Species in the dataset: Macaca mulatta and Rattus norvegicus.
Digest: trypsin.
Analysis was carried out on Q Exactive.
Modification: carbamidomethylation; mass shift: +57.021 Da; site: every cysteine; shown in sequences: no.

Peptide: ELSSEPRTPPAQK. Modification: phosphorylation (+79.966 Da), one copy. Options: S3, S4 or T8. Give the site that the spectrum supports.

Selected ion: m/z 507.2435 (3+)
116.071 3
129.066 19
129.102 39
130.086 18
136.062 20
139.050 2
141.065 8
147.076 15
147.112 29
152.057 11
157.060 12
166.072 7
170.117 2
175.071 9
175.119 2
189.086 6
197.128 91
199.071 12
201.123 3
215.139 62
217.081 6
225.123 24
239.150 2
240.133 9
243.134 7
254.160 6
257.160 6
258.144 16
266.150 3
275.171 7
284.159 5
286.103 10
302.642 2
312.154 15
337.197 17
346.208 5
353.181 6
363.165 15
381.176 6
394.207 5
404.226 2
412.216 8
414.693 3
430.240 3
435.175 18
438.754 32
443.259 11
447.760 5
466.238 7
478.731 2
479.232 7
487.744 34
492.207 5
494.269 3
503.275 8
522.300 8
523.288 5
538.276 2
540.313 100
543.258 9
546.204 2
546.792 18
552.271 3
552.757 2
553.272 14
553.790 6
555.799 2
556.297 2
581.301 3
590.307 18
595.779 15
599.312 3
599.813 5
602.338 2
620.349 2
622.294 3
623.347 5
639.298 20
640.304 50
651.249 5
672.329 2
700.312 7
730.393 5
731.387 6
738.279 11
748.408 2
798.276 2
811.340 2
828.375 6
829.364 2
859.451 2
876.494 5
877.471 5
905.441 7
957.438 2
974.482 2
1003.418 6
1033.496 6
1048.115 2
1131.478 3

Supporting ion data: y8²⁺ at 487.744, y9²⁺ at 552.271 and y8 at 974.482. Fit: T8, not S4. T8 fits y8²⁺ at 487.744, y9²⁺ at 552.271 and y10²⁺ at 595.779; the alternative, S3, fails to. So it is T8: ELSSEPRT[Phospho]PPAQK.

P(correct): 0.99
Assigned peaks:
* 540.31 = y5
* 215.14 = a2
* 129.10 = y1-H2O
* 487.74 = y8²⁺
* 438.75 = y8-H3PO4²⁺
* 147.11 = y1
* 225.12 = b2-H2O
* 639.30 = y11²⁺
* 546.79 = y10-H3PO4²⁺
* 590.31 = y11-H3PO4²⁺
* 130.09 = y1-NH3
* 435.18 = internal-PRT[Phospho]
* 258.14 = y2-NH3
* 595.78 = y10²⁺
* 312.15 = b3-H2O
* 147.08 = internal-SS-CO
* 157.06 = internal-SS-H2O
* 199.07 = internal-SE-H2O
* 443.26 = y4
* 175.07 = internal-SS
* 543.26 = y9-H2O²⁺
* 503.28 = y9-H3PO4²⁺
* 243.13 = b2
* 275.17 = y2
* 479.23 = y8-NH3²⁺
* 700.31 = internal-PRT[Phospho]PPA
* 254.16 = internal-PR
* 217.08 = internal-SE
* 257.16 = y2-H2O
* 189.09 = internal-SE-CO
* 346.21 = y3
* 394.21 = internal-PPAQ
* 623.35 = y6-H3PO4
* 523.29 = y5-NH3
* 552.27 = y9²⁺
* 266.15 = internal-PPA
* 201.12 = internal-LS
* 974.48 = y8